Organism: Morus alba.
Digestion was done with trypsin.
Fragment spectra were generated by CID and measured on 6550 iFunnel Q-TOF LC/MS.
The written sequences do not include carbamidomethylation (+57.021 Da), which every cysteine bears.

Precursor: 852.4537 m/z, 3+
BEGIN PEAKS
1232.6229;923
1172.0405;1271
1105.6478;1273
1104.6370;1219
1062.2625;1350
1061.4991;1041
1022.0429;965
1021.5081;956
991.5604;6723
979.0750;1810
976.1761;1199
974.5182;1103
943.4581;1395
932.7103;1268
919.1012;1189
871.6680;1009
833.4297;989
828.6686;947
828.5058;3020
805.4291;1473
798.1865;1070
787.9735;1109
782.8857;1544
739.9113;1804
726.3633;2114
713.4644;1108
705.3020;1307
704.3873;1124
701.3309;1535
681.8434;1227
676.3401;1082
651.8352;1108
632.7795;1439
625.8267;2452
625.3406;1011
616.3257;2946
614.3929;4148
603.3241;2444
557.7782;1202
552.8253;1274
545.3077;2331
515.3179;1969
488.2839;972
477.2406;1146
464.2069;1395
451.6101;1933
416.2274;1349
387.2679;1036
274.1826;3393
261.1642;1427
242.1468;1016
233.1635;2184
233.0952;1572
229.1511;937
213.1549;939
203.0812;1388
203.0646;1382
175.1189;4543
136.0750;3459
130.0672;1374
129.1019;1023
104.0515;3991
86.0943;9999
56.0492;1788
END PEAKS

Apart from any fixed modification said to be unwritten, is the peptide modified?
None.

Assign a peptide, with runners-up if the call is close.
LFINSTGGSLSATMAIYDVVQLVR
Confidence: 0.99

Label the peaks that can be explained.
Imm-L/I 86.0943; Imm-M 104.0515; Imm-Y 136.0750; y1+ 175.1189; int. TM 233.0952; a2+ 233.1635; b2+ 261.1642; y2+ 274.1826; y3+ 387.2679; b4+ 488.2839; y9++ 552.8253; y5+ 614.3929; y12++ 704.3873; y6+ 713.4644; y13++ 739.9113; y7+ 828.5058; y8-NH3+ 974.5182; y8+ 991.5604; y9+ 1104.6370; y9+ isotope 1105.6478; b13-NH3+ 1232.6229

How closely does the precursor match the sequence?
The calculated m/z equals 852.4561; accordingly, the error equals -2.8 ppm.

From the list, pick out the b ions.
b2 and b4.